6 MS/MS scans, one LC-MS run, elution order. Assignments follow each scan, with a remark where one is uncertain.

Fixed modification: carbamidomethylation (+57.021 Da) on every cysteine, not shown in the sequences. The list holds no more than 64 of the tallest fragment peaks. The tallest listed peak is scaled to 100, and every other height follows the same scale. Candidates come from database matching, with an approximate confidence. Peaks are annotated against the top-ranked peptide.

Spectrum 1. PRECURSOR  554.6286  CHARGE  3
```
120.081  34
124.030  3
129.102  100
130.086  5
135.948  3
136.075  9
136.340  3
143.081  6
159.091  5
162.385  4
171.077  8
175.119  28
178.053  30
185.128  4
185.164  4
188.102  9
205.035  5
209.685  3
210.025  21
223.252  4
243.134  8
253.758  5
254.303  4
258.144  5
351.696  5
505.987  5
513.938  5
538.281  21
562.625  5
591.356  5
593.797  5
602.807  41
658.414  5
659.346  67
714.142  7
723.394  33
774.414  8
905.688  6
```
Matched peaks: 175.12 y1 +R; 351.70 y5 2+; 538.28 y8 2+ +MLE; 602.81 y9 2+ +E; 659.35 y10 2+ +I; 723.39 y11 2+ +K; 593.80 y9-H2O 2+; 188.10 a2
Proposed peptide: NTKIEMLEEELRR picked at isotope +1
Probability: 99%
Matched intensity: 40% | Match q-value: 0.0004

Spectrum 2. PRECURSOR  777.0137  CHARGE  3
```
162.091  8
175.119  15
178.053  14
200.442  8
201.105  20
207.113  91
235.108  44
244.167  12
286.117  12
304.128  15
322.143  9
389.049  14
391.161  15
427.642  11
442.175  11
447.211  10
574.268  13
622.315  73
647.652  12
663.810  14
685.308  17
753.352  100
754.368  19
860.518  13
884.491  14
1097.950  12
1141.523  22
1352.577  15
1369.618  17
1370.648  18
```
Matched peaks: 175.12 y1 +R; 622.32 y6; 753.35 y7 +M; 235.11 b2 +SF; 322.14 b3 +S; 304.13 b3-H2O; 391.16 b4-H2O; 207.11 a2
Proposed peptide: SFSSFSSSAAPMGSSRMSSSSVR picked at isotope +2
Probability: 60%
Close rivals: something unlisted (prob. 40%)

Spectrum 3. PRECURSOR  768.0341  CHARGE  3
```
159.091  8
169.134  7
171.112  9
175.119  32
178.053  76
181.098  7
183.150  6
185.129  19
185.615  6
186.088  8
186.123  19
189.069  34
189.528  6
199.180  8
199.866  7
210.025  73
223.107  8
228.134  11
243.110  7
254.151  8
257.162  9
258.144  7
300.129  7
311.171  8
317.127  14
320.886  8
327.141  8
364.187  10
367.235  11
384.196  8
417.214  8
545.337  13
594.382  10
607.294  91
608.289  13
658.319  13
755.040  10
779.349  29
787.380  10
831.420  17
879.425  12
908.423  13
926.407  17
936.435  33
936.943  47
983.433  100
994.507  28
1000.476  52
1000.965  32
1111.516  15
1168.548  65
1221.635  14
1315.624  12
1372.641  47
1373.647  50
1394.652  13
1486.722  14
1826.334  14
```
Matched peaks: 175.12 y1 +R; 607.29 y7; 779.35 y9 +GD; 926.41 y10 +F; 983.43 y11 +G; 1111.52 y12 +K; 1168.55 y13 +G; 1315.62 y14 +F; 658.32 y14 2+; 1372.64 y15 +G; 879.43 y20 2+; 936.44 y22 2+ +GG; 1000.48 y24 2+ +GA; 189.07 b2 +MG; 171.11 internal GI; 186.09 internal GAG; 186.12 internal GK; 228.13 internal GIG; 243.11 internal GAGG; 258.14 internal SLG; 936.94 y22 2+ isotope; 1373.65 y15 isotope
Proposed peptide: MGIGAGGGGASLGFGKGFGDGGGGGFR picked at isotope +1
Probability: 99%
Matched intensity: 57% | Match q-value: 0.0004

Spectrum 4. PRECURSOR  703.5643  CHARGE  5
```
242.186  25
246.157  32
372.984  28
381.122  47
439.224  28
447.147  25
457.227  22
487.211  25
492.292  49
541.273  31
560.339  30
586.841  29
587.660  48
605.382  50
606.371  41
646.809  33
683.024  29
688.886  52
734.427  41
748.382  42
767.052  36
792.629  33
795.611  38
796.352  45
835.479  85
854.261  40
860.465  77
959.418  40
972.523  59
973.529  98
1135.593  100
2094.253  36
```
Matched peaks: 246.16 y2 +AR; 492.29 y4 +VF; 605.38 y5 +I; 734.43 y6 +E; 835.48 y7 +T; 972.52 y8 +H; 1135.59 y9 +Y; 688.89 y11 2+ +LK; 860.47 y14 2+ +DDI; 796.35 b8; 242.19 internal LK; 973.53 y8 isotope
Proposed peptide: ACVVHGGDLKDLSAEQLDDILKYHTEIVFAR picked at isotope +1
Probability: 90%
Matched intensity: 51% | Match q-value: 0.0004

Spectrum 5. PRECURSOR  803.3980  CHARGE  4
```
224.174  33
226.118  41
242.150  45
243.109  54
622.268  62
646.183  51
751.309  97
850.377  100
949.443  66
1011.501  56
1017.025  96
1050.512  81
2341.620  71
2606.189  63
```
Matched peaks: 622.27 y5; 751.31 y6 +E; 850.38 y7 +V; 949.44 y8 +V; 242.15 b2 +QI
Proposed peptide: QIYEEELRELQGQIKDTSVVVEMDNSR picked at isotope +2
Probability: 30%
Close rivals: QIYEEELRELQ(deam)GQIKDTSVVVEMDNSR picked at isotope +1 (prob. 10%); QIYEEELRELQGQ(deam)IKDTSVVVEMDNSR picked at isotope +1 (prob. 10%); Q(deam)IYEEELRELQGQIKDTSVVVEMDNSR picked at isotope +1 (prob. 5%); something unlisted (prob. 45%)
Either deamidation, or the instrument picked a heavier isotope.

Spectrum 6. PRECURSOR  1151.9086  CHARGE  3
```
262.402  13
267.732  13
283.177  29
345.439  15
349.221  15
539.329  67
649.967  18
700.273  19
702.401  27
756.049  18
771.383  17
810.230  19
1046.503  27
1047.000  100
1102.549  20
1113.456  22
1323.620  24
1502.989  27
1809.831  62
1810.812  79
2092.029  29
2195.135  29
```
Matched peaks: 539.33 y5; 702.40 y6 +Y; 1809.83 y15; 2092.03 y18 +PGK; 1046.50 y18 2+; 1102.55 y30 3+; 1323.62 y23-NH3 2+; 283.18 internal PGK; 1047.00 y18 2+ isotope
Proposed peptide: FLKSGDAAIVDMIPGKPMCVESFQEYPPLGR picked at isotope +1
Probability: 55%
Close rivals: something unlisted (prob. 45%)

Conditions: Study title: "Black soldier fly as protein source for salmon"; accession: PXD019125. The sample material stems from Salmo salar. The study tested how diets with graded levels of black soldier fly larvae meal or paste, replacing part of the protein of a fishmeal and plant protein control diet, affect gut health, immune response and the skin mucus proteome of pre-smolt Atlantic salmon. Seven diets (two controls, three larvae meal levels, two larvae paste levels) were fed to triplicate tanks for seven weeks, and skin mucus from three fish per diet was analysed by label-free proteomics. Conditions of this sample: material: skin mucus; time: 7 weeks of feeding. Protein digestion was performed with trypsin. How were the spectra acquired? On Q Exactive, using HCD.